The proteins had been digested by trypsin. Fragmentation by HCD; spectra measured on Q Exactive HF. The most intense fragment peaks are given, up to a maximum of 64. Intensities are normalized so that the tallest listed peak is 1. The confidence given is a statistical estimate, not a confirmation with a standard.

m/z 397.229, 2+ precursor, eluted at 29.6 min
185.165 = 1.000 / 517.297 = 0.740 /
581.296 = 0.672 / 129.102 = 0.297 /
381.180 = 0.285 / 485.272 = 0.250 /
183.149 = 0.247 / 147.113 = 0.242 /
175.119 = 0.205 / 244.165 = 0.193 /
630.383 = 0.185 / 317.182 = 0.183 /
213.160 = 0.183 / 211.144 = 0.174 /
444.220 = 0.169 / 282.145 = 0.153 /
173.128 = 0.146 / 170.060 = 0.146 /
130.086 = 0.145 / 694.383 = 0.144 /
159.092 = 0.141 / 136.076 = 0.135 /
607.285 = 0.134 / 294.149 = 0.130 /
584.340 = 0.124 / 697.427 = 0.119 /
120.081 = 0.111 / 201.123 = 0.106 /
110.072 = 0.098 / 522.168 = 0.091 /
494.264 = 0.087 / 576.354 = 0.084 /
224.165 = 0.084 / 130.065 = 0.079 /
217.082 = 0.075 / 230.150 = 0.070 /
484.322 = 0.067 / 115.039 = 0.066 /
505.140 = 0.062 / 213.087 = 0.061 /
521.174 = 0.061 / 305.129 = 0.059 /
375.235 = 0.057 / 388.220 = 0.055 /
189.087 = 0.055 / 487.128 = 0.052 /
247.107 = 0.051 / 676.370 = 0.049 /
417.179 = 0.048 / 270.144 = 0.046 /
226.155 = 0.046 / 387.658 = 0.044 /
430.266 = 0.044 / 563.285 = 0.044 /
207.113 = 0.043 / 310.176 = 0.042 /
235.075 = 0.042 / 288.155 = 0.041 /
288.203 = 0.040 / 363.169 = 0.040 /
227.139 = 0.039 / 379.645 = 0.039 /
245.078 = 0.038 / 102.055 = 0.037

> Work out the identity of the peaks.
147.113 y1
294.149 y2
381.180 y3
494.264 y4
581.296 y5
694.383 y6
213.160 b2
129.102 y1-H2O
130.086 y1-NH3
230.150 y2-CH4SO
317.182 y3-CH4SO
363.169 y3-H2O
430.266 y4-CH4SO
517.297 y5-CH4SO
563.285 y5-H2O
282.145 y5-H2O^2
630.383 y6-CH4SO
676.370 y6-H2O
185.165 a2
388.220 parent-H2O^2
270.144 int(SLS-H2O)
288.155 int(SLS)

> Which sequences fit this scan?
- VLSLSM[Oxidation]K (high, 99%)

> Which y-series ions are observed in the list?
y1, y2, y3, y4, y5 and y6.

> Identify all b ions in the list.
b2.

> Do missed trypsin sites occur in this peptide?
Count: 0.